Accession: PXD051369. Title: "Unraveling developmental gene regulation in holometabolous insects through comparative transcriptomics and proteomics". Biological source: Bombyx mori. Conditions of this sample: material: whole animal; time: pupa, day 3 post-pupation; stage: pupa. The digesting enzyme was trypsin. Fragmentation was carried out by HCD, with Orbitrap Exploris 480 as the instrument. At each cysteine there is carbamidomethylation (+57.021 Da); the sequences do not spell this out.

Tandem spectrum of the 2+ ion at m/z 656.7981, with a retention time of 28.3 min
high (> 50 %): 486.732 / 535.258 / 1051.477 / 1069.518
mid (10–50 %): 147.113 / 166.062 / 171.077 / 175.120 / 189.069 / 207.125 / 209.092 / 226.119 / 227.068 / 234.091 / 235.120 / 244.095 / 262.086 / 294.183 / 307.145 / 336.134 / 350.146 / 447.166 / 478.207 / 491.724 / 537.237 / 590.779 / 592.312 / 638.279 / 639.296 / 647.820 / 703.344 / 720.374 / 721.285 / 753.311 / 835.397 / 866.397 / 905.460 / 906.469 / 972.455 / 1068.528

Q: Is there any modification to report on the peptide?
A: No modifications to list.

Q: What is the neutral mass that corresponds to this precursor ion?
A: With 1.00728 as the proton mass, (m/z − 1.00728) × 2 = 1311.582 Da.

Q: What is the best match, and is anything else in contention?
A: DQPHDQPSNFK
Reliability: 99%
Runners-up: nothing close

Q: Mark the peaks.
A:
- 147.11: y1
- 207.13: PH-28 internal
- 226.12: QP internal
- 227.07: b2-17
- 235.12: PH internal
- 244.10: b2
- 294.18: y2
- 350.15: PHD internal
- 478.21: b4
- 486.73: y8^2
- 535.26: y9^2
- 590.78: y10-17^2
- 592.31: y5
- 703.34: y6-17
- 720.37: y6
- 721.29: b6
- 835.40: y7
- 972.46: y8
- 1069.52: y9
Probable co-eluting peptide: CTGQIDTTECK (2+), giving b2 262.09, y2 307.15, b4 447.17, y4 537.24, y6 753.31, y7 866.40, y9 1051.48